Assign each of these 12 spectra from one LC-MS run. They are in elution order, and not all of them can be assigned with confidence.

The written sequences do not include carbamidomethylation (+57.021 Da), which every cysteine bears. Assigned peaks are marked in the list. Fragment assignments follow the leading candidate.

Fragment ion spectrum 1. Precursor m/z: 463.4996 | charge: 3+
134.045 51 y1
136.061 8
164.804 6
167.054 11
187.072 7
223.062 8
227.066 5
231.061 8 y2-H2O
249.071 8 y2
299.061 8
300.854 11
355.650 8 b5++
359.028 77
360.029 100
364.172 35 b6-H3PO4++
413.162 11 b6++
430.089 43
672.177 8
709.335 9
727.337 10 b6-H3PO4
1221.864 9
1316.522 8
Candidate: KRET(ph)DDEGEDD (confidence 90%)

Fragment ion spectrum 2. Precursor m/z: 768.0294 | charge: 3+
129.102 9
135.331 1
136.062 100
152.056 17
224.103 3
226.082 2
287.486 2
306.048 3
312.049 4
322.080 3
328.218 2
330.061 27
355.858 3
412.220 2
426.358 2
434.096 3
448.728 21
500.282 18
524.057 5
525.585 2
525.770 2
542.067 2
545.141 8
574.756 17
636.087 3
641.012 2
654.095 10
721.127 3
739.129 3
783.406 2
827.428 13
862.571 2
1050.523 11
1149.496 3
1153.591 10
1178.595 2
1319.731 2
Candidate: unknown

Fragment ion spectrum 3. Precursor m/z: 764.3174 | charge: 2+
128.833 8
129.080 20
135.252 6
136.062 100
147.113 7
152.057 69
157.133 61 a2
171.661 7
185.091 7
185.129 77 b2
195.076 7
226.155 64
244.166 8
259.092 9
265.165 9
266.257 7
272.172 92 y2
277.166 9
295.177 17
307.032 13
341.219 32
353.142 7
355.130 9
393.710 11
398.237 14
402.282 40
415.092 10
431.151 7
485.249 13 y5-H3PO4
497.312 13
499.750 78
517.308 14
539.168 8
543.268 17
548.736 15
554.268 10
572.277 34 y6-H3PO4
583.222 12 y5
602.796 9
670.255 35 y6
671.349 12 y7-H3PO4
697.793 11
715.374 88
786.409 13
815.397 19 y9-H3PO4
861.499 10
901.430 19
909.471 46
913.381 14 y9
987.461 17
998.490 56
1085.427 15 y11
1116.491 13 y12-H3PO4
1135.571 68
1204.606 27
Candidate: ALEEGDGSVSGSS(ph)PR (confidence 95%)

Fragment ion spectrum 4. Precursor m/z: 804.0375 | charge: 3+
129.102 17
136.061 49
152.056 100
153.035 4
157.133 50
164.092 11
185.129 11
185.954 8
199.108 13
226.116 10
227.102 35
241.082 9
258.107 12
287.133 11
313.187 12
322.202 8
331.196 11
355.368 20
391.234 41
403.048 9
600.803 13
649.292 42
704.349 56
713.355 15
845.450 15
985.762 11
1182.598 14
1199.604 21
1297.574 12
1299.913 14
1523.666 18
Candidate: unassigned

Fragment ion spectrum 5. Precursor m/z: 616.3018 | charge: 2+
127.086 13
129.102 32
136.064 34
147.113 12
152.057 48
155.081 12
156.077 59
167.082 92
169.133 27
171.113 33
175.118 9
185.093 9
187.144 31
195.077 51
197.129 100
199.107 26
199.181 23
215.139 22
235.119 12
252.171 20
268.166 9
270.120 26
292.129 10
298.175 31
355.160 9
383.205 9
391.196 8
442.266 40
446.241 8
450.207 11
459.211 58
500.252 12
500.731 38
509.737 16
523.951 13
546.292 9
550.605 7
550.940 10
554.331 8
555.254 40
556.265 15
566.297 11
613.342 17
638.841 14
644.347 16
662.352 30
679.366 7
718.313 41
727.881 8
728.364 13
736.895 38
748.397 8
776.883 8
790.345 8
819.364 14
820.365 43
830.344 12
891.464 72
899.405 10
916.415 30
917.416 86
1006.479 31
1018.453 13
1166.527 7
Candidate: unknown

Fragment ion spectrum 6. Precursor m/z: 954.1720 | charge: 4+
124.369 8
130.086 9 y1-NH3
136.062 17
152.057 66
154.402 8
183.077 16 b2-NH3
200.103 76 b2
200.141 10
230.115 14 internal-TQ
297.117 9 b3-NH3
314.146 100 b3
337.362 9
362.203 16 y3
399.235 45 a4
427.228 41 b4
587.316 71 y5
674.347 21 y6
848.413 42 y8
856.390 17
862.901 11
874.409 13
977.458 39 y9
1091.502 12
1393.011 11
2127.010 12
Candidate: AQNLPDSS(ph)PTQNYISMHSSQNVQTQESSSPQSQK (confidence 25%); AQNLPDSSPTQNYIS(ph)MHSSQNVQTQESSSPQSQK (confidence 5%); AQNLPDS(ph)SPTQNYISMHSSQNVQTQESSSPQSQK (confidence 5%); AQNLPDSSPTQNYISMHSS(ph)QNVQTQESSSPQSQK (confidence 5%); none of these (confidence 60%)
Too few site-determining ions to place the modification firmly.

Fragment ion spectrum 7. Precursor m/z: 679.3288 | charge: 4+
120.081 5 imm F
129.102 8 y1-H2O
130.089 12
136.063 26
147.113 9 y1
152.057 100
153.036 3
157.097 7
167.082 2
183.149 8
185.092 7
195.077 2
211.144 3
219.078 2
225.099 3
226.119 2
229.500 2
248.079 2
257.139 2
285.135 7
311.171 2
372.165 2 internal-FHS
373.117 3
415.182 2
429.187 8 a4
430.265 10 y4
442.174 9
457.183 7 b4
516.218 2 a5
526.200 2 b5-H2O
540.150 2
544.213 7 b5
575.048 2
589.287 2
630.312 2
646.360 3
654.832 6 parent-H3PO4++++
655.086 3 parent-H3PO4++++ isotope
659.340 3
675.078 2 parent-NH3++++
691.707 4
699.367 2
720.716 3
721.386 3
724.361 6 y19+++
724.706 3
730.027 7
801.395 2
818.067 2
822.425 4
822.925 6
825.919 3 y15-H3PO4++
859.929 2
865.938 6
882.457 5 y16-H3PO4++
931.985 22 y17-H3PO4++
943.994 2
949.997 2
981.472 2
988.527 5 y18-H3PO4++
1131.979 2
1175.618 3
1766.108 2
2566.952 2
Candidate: GDFHSPIVLGRPPNTEDRES(ph)PSVK (confidence 80%); GDFHSPIVLGRPPNT(ph)EDRESPSVK (confidence 10%)
Too few site-determining ions to place the modification firmly.

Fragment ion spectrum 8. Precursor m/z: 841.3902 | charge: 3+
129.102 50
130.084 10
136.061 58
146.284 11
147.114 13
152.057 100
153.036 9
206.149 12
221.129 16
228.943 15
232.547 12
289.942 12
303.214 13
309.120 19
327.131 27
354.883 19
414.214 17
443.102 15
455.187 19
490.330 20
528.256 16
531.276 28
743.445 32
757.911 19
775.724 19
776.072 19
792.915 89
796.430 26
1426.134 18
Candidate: none found

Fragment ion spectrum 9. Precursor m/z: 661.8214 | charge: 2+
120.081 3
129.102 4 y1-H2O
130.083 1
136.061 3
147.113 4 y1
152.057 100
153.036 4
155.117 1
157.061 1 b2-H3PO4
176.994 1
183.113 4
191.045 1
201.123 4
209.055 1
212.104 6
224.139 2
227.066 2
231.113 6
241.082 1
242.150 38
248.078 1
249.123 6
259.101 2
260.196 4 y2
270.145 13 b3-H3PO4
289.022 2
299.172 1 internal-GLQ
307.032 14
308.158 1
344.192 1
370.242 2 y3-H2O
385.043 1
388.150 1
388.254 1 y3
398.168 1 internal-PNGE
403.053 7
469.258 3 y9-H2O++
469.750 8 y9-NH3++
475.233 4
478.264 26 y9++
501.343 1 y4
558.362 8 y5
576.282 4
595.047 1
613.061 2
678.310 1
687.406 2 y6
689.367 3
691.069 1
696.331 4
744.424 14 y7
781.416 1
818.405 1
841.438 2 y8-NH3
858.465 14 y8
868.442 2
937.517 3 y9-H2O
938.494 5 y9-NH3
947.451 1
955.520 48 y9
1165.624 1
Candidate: SS(ph)LPNGEGLQLK (confidence 65%); S(ph)SLPNGEGLQLK (confidence 30%)
Too few site-determining ions to place the modification firmly.

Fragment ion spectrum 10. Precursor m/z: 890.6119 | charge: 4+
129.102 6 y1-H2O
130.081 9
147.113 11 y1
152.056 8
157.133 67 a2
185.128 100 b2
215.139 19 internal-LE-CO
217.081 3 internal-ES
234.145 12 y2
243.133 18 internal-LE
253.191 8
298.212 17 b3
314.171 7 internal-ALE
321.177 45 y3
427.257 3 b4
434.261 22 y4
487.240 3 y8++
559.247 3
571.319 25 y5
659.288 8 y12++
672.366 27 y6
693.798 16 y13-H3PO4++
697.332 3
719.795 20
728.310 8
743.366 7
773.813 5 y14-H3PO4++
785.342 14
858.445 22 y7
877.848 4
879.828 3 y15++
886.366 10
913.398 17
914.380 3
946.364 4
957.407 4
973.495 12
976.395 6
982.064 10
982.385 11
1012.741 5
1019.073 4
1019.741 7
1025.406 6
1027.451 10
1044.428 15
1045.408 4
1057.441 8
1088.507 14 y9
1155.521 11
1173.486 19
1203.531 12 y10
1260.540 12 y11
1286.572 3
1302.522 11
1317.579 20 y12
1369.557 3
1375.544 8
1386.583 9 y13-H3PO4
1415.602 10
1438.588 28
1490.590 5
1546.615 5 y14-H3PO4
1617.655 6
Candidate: IALESEGRPEEQMESDNCS(ph)GGDDDWTHLSSK (confidence 98%)

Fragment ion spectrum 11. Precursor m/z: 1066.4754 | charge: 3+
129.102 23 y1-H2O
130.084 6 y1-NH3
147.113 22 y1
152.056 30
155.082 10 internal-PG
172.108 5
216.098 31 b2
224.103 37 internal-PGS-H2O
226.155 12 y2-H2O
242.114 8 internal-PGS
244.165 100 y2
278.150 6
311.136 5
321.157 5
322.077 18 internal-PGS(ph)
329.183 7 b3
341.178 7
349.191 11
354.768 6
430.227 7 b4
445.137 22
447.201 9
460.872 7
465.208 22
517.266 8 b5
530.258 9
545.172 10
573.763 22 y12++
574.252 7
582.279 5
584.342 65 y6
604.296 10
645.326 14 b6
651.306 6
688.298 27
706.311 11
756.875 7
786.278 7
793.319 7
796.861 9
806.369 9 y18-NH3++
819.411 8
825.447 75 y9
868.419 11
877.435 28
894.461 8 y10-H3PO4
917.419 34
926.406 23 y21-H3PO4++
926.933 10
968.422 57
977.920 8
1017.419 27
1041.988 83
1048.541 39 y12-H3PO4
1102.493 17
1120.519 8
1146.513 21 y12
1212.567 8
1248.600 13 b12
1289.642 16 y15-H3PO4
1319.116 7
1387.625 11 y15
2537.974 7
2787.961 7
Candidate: TNLTSQSSTTNLPGS(ph)PGSPGSPGS(ph)PGSPGSVPK (confidence 50%); TNLTSQSSTTNLPGSPGS(ph)PGSPGS(ph)PGSPGSVPK (confidence 40%)
Too few site-determining ions to place the modification firmly.

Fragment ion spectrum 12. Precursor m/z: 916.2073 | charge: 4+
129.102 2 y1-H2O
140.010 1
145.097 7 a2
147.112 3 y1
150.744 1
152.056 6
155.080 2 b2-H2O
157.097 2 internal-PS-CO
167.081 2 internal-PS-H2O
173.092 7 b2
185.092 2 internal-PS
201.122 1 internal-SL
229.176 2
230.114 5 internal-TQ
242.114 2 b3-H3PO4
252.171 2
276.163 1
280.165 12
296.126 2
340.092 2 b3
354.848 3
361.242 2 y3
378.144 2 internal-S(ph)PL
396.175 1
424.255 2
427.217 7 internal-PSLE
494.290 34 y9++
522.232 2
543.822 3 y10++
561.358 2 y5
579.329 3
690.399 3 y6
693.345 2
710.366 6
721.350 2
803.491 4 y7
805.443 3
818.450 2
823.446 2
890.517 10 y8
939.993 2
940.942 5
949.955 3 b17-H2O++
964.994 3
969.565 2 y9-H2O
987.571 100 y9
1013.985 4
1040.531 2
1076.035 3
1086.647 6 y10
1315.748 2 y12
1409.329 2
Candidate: TAS(ph)PLPLRPDAPVEKS(ph)PEETATQVPSLESLTLK (confidence 75%); TAS(ph)PLPLRPDAPVEKSPEET(ph)ATQVPSLESLTLK (confidence 10%); none of these (confidence 15%)
Too few site-determining ions to place the modification firmly.

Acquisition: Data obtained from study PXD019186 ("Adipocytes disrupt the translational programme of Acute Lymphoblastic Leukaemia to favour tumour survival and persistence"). The sample comes from Homo sapiens. Sample details: strain: Nalm-6; material: leukaemia cells isolated from co-culture; health: acute lymphoblastic leukaemia; medium: RPMI 1640 with 10% FBS; extract: phosphopeptides (TiO2 enrichment). The protease here was trypsin. Run on Q Exactive.